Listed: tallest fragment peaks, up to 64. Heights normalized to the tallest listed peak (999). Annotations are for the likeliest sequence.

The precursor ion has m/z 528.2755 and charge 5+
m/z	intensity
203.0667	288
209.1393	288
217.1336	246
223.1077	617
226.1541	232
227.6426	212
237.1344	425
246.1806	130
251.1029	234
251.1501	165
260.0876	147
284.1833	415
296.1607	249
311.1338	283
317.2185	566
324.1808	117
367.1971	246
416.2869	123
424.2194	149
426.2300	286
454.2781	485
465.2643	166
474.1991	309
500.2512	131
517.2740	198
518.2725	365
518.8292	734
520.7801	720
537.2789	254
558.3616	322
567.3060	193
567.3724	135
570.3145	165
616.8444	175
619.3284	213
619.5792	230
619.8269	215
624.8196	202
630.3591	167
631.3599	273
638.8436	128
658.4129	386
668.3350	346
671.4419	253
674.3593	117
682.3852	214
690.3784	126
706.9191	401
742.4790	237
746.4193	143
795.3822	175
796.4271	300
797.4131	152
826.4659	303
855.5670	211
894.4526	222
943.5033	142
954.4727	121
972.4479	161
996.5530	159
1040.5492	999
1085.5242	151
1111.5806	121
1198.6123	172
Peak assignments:
ion	m/z
a2	223.1077
y4^2+	227.6426
y2	246.1806
b2	251.1029
internal SDG	260.0876
y5^2+	284.1833
y3	317.2185
y11^3+	426.2300
y4	454.2781
internal PFND	474.1991
b14^3+	500.2512
y9^2+	520.7801
y5	567.3724
y10^2+	570.3145
y11^2+	638.8436
y6	682.3852
y7	796.4271
y8	943.5033
y9	1040.5492
ID: YSDGFGPKPADIIHVPFNDLHAVK (highly likely)
Mods: none | Chemical formula: C123H181N31O34 | Calculated mass: 2636.3387 Da | Mass error: +0.9 ppm | Intensity explained: 38% | Bonds covered: 11 of 23 | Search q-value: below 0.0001 | Source protein: Acetylornithine/succinyldiaminopimelate aminotransferase (argD, P18335) | Protein's organism: Escherichia coli | Neutral mass: 2636.341 Da
Another precursor seems to contribute: QALAILQGLK/2 at m/z 527.83, with y5 558.3616, y6 671.4419, y7 742.4790, y8 855.5670

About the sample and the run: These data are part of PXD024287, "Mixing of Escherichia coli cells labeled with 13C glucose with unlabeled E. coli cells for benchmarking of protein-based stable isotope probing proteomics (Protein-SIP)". Origin (species): Escherichia coli. Proteins were cut into peptides with trypsin. Setup: Q Exactive Plus, HCD.